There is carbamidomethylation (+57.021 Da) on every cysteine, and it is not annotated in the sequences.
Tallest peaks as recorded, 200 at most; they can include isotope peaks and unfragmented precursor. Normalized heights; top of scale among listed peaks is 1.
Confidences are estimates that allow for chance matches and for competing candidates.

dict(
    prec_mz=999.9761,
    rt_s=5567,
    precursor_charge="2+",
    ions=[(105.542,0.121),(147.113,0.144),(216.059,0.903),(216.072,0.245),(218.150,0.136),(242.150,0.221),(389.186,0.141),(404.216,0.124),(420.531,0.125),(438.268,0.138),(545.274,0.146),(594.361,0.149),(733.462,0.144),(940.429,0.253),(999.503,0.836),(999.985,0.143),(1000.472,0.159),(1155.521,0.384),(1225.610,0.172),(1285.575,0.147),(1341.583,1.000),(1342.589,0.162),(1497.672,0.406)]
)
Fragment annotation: 147.11 y(1) +K; 218.15 y(2) +A; 404.22 y(4) +DA; 1155.52 y(12); 1341.58 y(14) +GE; 1497.67 y(16) +GV; 242.15 b(3) +GLA; 438.27 b(5)-CH4SO; 594.36 b(7)-CH4SO; 389.19 internal-ALM[Oxidation]G; 1342.59 y(14) iso1
Candidate sequences:
- GLALM[Oxidation]GVGESTGNSAAYDAAK, 0.90
Modified residues: oxidation on M5 | Chemical formula: C83H135N23O32S | Intensity explained: 47%

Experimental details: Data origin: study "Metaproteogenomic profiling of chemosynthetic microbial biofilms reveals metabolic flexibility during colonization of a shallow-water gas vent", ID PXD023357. The sample: organism: microbial mat metagenome (Epsilon- and Gammaproteobacteria); material: filamentous microbial biofilm; setting: shallow-water marine gas vent, about 3 m depth; extract: total protein, Laemmli buffer and urea, in-gel trypsin digest; method: label-free nanoLC-MS/MS, C18, Q Exactive HF, data-dependent acquisition. The sample was digested using trypsin.